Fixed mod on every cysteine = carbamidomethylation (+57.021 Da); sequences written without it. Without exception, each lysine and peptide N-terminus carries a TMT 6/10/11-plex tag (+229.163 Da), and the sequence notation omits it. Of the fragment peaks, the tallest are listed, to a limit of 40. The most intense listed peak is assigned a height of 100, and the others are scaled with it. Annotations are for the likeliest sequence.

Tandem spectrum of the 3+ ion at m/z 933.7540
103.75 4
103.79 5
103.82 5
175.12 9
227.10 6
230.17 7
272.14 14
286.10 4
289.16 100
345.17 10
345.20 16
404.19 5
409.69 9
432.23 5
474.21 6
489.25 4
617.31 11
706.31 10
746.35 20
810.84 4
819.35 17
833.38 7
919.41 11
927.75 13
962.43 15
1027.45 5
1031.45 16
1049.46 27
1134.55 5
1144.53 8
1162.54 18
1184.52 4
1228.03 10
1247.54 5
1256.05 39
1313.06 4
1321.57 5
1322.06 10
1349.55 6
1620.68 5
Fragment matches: 175.12 y1, 227.10 int(PE), 230.17 cleaved tag, 272.14 y2-17, 289.16 y2, 345.17 y5(2+), 345.20 b1, 404.19 y3, 409.69 y6(2+), 432.23 b2, 474.21 y7(2+), 489.25 b3, 617.31 b4, 706.31 y11(2+), 746.35 b5, 810.84 y13-17(2+), 819.35 y13(2+), 833.38 b6, 919.41 y15(2+), 927.75 p-18(3+), 962.43 b7, 1027.45 y17(2+), 1031.45 b8-18, 1049.46 b8, 1134.55 a9, 1144.53 b9-18, 1162.54 b9, 1184.52 y20(2+), 1228.03 y21(2+), 1247.54 b20-17(2+), 1256.05 b20(2+), 1313.06 b21(2+), 1620.68 y13-17
Sequence: DSGQESESIPEYTAEEEREDNR (99%)
Modifications: only the fixed ones
Formula: C110[13C]4H176N31[15N]O50
Share of listed intensity explained: 92%
Backbone bonds with an ion: 16 of 21
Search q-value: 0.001
From protein: Protein prune homolog 2 (PRUNE2, Q8WUY3)
Protein's organism: Homo sapiens
Measured neutral mass: 2798.240 Da
Order not shown by the fragments: P10-E11, Y12-E15, R18-E19

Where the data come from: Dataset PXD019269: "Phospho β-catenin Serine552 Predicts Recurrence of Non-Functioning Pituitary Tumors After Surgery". Taxon: Homo sapiens. Sample conditions: material: pituitary tumour tissue; clinical group: non-functioning pituitary tumour; extract: TiO2 phosphopeptide enrichment; tmt channels: non-invasive/non-recurrent (126), invasive (127, 129), recurrent (130); fraction: bRPLC fraction 6. The digestion used trypsin. Instrument: LTQ Orbitrap (fragmentation by HCD).